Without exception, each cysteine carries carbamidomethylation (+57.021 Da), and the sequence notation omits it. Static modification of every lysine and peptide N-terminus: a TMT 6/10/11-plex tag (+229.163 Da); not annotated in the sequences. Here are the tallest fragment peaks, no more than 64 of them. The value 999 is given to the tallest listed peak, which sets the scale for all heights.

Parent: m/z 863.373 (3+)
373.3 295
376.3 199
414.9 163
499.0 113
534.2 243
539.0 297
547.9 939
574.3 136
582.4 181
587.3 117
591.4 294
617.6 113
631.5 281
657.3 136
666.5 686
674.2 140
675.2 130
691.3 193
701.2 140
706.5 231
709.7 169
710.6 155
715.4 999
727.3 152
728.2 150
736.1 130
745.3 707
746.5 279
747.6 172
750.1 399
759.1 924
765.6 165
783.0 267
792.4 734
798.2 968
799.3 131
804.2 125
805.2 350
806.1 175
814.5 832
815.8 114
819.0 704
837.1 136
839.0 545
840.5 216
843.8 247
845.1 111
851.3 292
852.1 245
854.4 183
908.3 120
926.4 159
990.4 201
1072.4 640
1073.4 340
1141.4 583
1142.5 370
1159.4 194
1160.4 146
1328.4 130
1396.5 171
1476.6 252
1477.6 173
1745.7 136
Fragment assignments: y5 2+ 373.3 | y1 376.3 | y6-H3PO4 2+ 414.9 | y3 534.2 | y8 2+ 547.9 | b4-H3PO4 or y9-H3PO4 2+ 582.4 | y9 2+ or y4-NH3 631.5 | y11-H3PO4 2+ or y10 2+ 666.5 | y11-H2O 2+ 706.5 | y11 2+ 715.4 | y5-H2O 727.3 | y5 745.3 | y5 isotope 746.5 | y12 2+ 759.1 | b14-H3PO4 2+ 783.0 | y14-H3PO4 2+ 819.0 | b6 854.4 | y6 926.4 | y17 2+ 990.4 | b8 1072.4 | b8 isotope 1073.4 | b9 1159.4 | b9 isotope 1160.4 | b12-H3PO4 1396.5 | b12-H2O 1476.6 | b12-H2O isotope 1477.6 | b15-H3PO4 1745.7
Peptide matches: {"S(+79.97)PDASSAFSPAS(+79.97)PAT(+79.97)PNGTK": "45%", "S(+79.97)PDASSAFS(+79.97)PASPAT(+79.97)PNGTK": "20%", "SPDAS(+79.97)SAFSPAS(+79.97)PAT(+79.97)PNGTK": "10%", "SPDASS(+79.97)AFSPAS(+79.97)PAT(+79.97)PNGTK": "5%"}
The site of the modification is ambiguous.
Protein: mRNA export factor GLE1 (GLE1, Q53GS7); Observed mass: 2587.097 Da

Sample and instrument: The sample under study is from Homo sapiens. The sample: strain: HEK293T; material: cells; extract: phosphopeptide enrichment (Fe-NTA); fraction: 3. The peptides come from proteins digested with trypsin. MS2 spectra: CID, acquired on Orbitrap Fusion Lumos. Fragment masses are of low resolution, good to about 0.5 m/z.